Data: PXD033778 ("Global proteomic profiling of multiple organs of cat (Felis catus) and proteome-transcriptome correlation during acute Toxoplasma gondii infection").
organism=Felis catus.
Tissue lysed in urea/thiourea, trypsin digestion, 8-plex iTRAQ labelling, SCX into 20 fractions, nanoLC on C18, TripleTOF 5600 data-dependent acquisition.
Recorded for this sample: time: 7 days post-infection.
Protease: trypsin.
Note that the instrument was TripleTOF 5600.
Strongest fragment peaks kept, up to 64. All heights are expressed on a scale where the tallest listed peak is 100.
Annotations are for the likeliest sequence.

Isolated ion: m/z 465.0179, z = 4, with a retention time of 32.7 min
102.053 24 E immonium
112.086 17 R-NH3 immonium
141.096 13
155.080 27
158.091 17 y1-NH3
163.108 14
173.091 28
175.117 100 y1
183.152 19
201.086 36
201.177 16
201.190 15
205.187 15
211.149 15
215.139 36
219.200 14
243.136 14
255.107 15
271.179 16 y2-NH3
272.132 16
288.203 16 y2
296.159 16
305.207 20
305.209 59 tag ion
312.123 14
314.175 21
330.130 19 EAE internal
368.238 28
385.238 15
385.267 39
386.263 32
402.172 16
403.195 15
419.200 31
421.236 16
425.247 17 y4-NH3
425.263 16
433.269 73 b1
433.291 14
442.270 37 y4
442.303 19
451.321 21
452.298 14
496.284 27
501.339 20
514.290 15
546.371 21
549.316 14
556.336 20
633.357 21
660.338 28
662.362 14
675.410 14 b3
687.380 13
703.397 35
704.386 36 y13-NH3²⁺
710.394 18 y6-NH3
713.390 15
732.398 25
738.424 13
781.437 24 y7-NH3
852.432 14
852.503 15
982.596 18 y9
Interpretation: (+304.21)-QLEAELAAERPGLR 0.90
PTMs: an iTRAQ 8-plex tag on the N-terminus; Chemical formula: C73[13C]7H137N24[15N]O25; Calculated monoisotopic mass: 1856.0423 Da; Mass error: +0.1 ppm; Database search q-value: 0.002; Source protein: Sepiapterin reductase (SPR, A0ABI7XKL8); Observed mass: 1856.042 Da; Residues whose order the peaks leave open: L2-E3, A4-E5, L6-R10, P11-G12